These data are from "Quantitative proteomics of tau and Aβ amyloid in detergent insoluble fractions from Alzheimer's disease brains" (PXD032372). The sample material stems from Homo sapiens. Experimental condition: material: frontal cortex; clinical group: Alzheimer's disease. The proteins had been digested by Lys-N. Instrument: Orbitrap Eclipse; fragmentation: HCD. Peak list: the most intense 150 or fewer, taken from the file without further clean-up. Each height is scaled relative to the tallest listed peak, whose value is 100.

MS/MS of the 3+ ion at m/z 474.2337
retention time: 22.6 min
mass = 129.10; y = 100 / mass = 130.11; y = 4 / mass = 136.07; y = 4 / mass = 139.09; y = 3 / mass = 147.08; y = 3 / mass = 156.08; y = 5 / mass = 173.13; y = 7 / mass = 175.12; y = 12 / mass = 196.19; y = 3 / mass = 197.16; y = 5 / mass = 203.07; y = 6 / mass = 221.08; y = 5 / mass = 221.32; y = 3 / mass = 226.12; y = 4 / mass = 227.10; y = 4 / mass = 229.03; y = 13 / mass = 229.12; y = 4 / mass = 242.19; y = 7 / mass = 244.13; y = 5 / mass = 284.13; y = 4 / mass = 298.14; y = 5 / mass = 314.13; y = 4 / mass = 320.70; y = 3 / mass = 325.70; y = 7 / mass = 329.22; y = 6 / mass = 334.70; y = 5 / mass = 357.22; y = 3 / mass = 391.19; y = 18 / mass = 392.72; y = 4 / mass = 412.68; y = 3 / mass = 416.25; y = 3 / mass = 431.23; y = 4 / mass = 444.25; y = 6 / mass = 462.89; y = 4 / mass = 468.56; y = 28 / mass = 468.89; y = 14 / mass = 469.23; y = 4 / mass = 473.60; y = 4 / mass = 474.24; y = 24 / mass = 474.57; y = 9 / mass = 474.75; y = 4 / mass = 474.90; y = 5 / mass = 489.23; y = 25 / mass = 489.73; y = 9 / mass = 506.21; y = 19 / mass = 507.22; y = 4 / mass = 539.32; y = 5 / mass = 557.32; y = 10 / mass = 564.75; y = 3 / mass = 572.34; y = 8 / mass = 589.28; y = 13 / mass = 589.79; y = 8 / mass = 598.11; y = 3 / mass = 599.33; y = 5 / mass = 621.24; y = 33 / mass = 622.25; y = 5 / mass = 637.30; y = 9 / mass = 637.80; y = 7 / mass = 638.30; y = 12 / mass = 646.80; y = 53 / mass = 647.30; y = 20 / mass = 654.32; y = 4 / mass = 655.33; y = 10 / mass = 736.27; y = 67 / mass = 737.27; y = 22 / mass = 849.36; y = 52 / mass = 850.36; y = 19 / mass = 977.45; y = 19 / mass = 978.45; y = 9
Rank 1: KDSIKLDDDSER
Assignment confidence: 0.99
PTMs: none
Chemical formula: C57H97N17O25
Intensity explained: 69%
Bond coverage: 9 of 11
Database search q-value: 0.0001
Protein: Cullin-associated NEDD8-dissociated protein 1 (CAND1, Q86VP6)
Protein's organism: Homo sapiens
Neutral mass: 1419.679 Da
Fragment assignments:
y1	175.12
int DS	203.07
b2-H2O	226.12
b2-NH3	227.10
int LD	229.12
int IK	242.19
b2	244.13
b3-NH3	314.13
int SIK	329.22
b6-NH3++	334.70
y3	391.19
a4	416.25
b4	444.25
parent-NH3+++	468.56
parent-NH3+++ M+1	468.89
parent-NH3+++ M+2	469.23
parent+++	474.24
parent+++ M+1	474.57
parent+++ M+2	474.90
y8++	489.23
y8++ M+1	489.73
y4	506.21
y4 M+1	507.22
b5	572.34
y10++	589.28
y10++ M+1	589.79
y5	621.24
y5 M+1	622.25
y11-NH3++	638.30
y11++	646.80
y11++ M+1	647.30
y6	736.27
y6 M+1	737.27
y7	849.36
y7 M+1	850.36
y8	977.45
y8 M+1	978.45